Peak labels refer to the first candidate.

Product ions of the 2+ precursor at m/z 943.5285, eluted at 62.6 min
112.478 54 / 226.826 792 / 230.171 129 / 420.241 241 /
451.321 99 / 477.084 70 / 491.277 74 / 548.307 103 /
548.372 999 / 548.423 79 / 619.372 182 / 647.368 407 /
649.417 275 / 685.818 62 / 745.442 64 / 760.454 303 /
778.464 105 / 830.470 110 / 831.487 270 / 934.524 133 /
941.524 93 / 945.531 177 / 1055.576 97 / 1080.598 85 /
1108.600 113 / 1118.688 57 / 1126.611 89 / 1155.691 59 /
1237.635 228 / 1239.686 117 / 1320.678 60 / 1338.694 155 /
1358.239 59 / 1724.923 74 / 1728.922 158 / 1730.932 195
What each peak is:
m/z 451.321: y1
m/z 548.372: y2
m/z 649.417: y3
m/z 778.464: y4
m/z 941.524: y5
m/z 1055.576: y6
m/z 1126.611: y7
m/z 1239.686: y8
m/z 420.241: b1
m/z 491.277: b2
m/z 548.307: b3
m/z 647.368: b4
m/z 760.454: b5
m/z 831.487: b6
m/z 945.531: b7
m/z 1108.600: b8
m/z 1237.635: b9
m/z 1338.694: b10
m/z 1320.678: b10-18
m/z 619.372: a4
m/z 1080.598: a8
m/z 934.524: precursor-18^2
Candidate: (+304.21)-DAGVLANYETPK(+304.21), 99%
Mods: a TMTpro tag on the N-terminus and a TMTpro tag on K12 | Calculated mass: 1885.0442 Da | Matched intensity: 69% | Backbone bonds with an ion: 11 of 11 | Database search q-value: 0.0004

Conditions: Enzyme: trypsin. Analysis was carried out on Orbitrap Fusion Lumos.